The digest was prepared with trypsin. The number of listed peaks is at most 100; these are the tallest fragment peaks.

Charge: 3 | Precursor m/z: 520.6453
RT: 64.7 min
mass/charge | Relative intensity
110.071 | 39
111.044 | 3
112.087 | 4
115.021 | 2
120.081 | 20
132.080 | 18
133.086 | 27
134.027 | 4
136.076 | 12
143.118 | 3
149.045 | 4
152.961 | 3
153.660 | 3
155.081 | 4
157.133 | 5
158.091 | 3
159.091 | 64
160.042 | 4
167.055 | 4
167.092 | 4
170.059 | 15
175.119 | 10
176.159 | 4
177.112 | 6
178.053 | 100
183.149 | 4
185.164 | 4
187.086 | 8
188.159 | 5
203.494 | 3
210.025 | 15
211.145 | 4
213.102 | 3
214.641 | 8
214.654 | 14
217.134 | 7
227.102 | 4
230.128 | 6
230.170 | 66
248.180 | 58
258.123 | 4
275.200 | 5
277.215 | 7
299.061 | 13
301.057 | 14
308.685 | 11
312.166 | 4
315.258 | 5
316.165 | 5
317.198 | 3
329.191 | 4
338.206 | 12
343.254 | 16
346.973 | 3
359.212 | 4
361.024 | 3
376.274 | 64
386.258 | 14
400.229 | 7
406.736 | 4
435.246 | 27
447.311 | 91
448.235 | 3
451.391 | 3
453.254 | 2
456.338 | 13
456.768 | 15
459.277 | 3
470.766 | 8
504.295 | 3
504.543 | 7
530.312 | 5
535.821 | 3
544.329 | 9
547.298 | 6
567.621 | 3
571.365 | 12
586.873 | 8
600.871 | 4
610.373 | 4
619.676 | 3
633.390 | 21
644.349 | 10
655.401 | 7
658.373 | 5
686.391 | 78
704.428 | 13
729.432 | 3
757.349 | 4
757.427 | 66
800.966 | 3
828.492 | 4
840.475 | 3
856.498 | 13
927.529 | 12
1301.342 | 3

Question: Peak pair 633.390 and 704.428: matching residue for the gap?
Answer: Taking the difference yields 71.038, in agreement with alanine (A), residue mass 71.037.

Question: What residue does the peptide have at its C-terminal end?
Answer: It is lysine (K).

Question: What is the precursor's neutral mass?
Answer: Subtract 1.00728 from the m/z and multiply the result by 3: 1558.914 Da.

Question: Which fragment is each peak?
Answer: y1 (376.274) | y2 (447.311) | y3 (633.390) | y3++ (317.198) | y4 (704.428) | b1 (343.254) | b2 (456.338) | b3 (571.365) | b4 (686.391) | b5 (757.427) | b6 (856.498) | b7 (927.529) | y3-NH3++ (308.685) | a1 (315.258) | a5 (729.432) | imm W (159.091) | tag ion (230.170)

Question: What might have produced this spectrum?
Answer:
1. [+229.1629]-LIDDAVAWAK[+229.1629] | 99%

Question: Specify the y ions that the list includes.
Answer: y1, y2, y3 and y4.

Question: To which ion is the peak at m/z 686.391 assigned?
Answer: The ion at m/z 686.391 is b4, corresponding to the first 4 residues (LIDD), charge 1+.

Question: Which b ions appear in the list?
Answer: b1, b2, b3, b4, b5, b6 and b7.